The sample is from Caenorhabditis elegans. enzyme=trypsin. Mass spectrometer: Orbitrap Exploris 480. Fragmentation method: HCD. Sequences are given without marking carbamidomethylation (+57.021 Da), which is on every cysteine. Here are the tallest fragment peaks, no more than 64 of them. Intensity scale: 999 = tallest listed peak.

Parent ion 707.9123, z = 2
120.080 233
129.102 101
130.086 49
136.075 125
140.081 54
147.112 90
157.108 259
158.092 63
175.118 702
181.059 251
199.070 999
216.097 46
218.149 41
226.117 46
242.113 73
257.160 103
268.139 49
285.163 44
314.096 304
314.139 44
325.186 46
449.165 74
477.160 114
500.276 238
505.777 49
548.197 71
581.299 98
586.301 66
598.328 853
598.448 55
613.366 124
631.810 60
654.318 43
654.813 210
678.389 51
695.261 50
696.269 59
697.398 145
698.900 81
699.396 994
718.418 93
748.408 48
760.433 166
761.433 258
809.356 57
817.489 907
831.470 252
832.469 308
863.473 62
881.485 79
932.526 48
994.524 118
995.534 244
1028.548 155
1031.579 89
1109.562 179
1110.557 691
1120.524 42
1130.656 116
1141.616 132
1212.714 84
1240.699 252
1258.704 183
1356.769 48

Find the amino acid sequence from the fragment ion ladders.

For the precursor at m/z 707.9123 in charge state 2+, the neutral mass is 1413.810 Da.

Take water plus a proton (19.018) as the start and read the y series from the C-terminus:
y1 175.118: +156.100 = R
y? 718.418: +543.300 = an unassigned stretch
y? 817.489: +99.071 = V
y? 932.526: +115.037 = D
y? 1031.579: +99.053 = V
y? 1130.656: +99.077 = V
y? 1258.704: +128.048 = Q
What is left from the last y ion to MH+: 156.11 = R

Starting from a proton (1.007), the b series reads from the N-terminus:
b2 285.163: +284.156 = a gap consistent with Q + R
b? 598.328: +313.165 = an unassigned stretch
b? 697.398: +99.070 = V
b? 881.485: +184.087 = a gap consistent with P + S
b? 1028.548: +147.063 = F
b? 1141.616: +113.068 = L/I
b? 1240.699: +99.083 = V
Difference between MH+ less water and the last b ion: 156.11 = R

Combined: RQVVDV(184.087 Da)FLVR. These steps give only the mass of each gap. Read L as L or I.

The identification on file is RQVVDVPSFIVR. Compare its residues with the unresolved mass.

PS accounts for the 184.087 gap (calc. 184.085).
Peptide mass: 1413.809 Da (calculated).

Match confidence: confident, 99%
Fragment assignments:
m/z 120.080: imm(F)
m/z 157.108: y1-H2O
m/z 158.092: y1-NH3
m/z 175.118: y1
m/z 257.160: y2-NH3
m/z 268.139: b2-NH3
m/z 285.163: b2
m/z 505.777: b9-H2O++
m/z 581.299: b5-NH3
m/z 598.328: b5
m/z 697.398: b6
m/z 698.900: p-H2O++
m/z 699.396: p-NH3++
m/z 718.418: y6
m/z 817.489: y7
m/z 863.473: b8-H2O
m/z 881.485: b8
m/z 932.526: y8
m/z 1028.548: b9
m/z 1031.579: y9
m/z 1130.656: y10
m/z 1141.616: b10
m/z 1240.699: b11
m/z 1258.704: y11